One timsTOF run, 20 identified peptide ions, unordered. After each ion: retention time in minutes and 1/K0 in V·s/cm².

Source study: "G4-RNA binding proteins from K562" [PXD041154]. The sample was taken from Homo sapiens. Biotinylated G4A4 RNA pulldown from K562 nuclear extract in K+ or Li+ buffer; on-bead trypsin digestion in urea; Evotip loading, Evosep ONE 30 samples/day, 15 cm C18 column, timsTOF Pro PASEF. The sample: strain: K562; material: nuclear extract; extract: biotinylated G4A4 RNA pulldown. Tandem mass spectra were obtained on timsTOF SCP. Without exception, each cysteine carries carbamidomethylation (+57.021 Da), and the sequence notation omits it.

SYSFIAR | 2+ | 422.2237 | 20.9 min | 0.753
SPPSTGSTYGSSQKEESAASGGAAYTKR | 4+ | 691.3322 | 12.8 min | 0.958
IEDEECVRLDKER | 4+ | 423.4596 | 13.8 min | 0.718
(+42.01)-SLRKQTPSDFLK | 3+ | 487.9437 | 20.8 min | 0.804
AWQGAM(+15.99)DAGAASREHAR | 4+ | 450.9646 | 11.2 min | 0.742
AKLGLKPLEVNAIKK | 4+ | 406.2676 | 17.5 min | 0.730
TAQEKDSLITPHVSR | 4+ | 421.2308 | 14.1 min | 0.752
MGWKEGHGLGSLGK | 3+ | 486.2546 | 18.4 min | 0.787
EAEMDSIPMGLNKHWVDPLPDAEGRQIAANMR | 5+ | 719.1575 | 32.6 min | 0.974
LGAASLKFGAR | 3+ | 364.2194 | 18.9 min | 0.730
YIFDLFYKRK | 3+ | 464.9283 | 31.0 min | 0.729
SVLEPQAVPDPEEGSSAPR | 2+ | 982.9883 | 22.2 min | 1.098
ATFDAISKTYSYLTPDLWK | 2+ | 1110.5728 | 40.4 min | 1.249
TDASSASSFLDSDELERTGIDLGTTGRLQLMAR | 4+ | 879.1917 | 38.7 min | 1.052
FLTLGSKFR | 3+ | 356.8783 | 23.2 min | 0.716
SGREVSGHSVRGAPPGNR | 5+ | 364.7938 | 6.6 min | 0.716
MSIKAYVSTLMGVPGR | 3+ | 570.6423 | 37.8 min | 0.866
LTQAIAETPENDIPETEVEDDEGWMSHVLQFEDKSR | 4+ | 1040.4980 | 40.5 min | 1.029
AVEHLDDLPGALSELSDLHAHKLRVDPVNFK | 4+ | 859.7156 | 32.6 min | 1.047
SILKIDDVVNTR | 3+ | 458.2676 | 24.2 min | 0.761